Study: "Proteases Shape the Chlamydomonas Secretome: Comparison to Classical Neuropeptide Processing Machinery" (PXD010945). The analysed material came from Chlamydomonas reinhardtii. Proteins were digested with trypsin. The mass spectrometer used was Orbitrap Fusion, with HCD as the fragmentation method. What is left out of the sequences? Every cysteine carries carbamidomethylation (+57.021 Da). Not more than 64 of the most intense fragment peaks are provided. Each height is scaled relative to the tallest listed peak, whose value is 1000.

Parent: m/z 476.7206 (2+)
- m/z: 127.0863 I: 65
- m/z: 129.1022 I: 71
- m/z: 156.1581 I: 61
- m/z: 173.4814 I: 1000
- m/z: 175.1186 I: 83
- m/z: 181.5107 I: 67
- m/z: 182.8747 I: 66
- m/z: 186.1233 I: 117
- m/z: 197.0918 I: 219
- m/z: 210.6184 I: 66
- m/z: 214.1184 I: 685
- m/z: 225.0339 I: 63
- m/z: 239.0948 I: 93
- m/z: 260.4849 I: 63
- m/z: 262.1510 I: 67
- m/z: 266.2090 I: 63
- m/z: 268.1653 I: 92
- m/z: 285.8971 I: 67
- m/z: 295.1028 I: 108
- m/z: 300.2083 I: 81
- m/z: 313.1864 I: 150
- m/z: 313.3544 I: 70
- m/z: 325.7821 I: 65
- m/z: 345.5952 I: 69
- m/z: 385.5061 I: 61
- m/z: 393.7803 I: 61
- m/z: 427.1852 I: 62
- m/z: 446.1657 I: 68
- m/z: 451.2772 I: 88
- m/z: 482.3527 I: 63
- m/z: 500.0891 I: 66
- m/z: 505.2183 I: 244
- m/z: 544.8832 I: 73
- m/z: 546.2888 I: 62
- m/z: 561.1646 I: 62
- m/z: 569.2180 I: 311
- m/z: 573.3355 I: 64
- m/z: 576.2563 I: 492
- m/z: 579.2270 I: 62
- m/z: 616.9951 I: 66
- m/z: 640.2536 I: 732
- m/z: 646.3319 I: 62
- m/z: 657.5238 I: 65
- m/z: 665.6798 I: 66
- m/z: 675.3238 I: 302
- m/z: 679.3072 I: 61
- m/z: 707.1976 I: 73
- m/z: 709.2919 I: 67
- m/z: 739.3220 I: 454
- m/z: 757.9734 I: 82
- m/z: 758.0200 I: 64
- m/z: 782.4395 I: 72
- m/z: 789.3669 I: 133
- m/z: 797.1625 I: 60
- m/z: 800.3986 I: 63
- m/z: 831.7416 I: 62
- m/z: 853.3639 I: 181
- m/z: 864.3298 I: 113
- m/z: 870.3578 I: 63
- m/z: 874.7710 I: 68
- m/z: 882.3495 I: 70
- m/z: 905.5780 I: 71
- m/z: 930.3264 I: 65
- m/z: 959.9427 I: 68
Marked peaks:
175.12	y1 +R
262.15	y2 +S
569.22	y4 +CM(+15.99)
640.25	y5 +A
739.32	y6 +V
853.36	y7 +N
427.19	y7^2
214.12	b2 +VN
313.19	b3 +V
505.22	y4-CH4SO
576.26	y5-CH4SO
675.32	y6-CH4SO
789.37	y7-CH4SO
197.09	b2-NH3
186.12	a2
Best hit: VNVACM(+15.99)SR
Posterior probability: 0.99
Chemical formula: C36H65N13O13S2
Monoisotopic mass: 951.4266 Da
Matched intensity: 49%
Bonds covered: 6 of 7
Taxon: Chlamydomonas reinhardtii
Observed mass: 951.427 Da